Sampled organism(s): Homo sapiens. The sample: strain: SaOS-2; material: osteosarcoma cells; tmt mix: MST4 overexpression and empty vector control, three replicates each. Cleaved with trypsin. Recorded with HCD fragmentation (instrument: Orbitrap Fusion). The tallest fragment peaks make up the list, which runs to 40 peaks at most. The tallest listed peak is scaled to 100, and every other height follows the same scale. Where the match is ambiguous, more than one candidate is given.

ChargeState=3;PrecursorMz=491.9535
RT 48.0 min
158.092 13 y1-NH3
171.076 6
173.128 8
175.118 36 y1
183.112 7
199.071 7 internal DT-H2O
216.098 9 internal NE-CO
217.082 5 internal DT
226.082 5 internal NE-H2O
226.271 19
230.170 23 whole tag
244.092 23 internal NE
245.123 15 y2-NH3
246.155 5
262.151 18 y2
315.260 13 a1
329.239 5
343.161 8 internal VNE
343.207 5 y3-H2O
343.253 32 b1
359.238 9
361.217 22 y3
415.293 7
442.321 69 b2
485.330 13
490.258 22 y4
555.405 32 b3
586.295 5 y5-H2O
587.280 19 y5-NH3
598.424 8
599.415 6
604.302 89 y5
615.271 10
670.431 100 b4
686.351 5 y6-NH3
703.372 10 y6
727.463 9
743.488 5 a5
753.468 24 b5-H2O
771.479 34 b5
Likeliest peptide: (+229.16)-LVLDTVNEVSR
Confidence: 99%
Elemental formula: C61[13C]4H113N16[15N]O21
Calculated monoisotopic mass: 1472.8401 Da
Precursor error: -1.0 ppm
Measured neutral mass: 1472.839 Da
Order not fixed by the main ion series: none